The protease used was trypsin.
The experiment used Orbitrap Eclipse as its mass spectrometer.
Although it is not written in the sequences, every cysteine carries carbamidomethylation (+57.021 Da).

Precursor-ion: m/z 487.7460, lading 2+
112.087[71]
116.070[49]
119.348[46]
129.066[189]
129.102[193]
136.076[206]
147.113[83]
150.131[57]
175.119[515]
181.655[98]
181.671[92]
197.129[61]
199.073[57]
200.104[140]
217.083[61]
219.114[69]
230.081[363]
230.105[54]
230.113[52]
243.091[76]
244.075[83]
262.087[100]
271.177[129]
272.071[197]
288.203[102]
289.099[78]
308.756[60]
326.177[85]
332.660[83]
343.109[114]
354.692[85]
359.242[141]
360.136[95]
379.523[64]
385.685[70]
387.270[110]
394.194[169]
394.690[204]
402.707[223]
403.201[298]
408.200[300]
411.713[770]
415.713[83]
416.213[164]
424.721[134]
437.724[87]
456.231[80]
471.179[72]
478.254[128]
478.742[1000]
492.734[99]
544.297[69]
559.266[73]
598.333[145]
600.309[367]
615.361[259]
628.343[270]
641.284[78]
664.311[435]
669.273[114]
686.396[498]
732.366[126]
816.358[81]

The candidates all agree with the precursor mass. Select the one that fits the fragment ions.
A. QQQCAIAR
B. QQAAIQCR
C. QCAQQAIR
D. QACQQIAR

QCAQQAIR, option C. Ion matches (b and y): 2 for A, 1 for B, 7 for C and 5 for D.

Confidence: confident
Peak labels: 112.087 -> immonium R-NH3 | 175.119 -> y1 | 271.177 -> y2-NH3 | 272.071 -> b2-NH3 | 288.203 -> y2 | 289.099 -> b2 | 343.109 -> b3-NH3 | 359.242 -> y3 | 360.136 -> b3 | 478.742 -> p-H2O^2 | 598.333 -> y5-NH3 | 615.361 -> y5 | 669.273 -> b6-H2O | 686.396 -> y6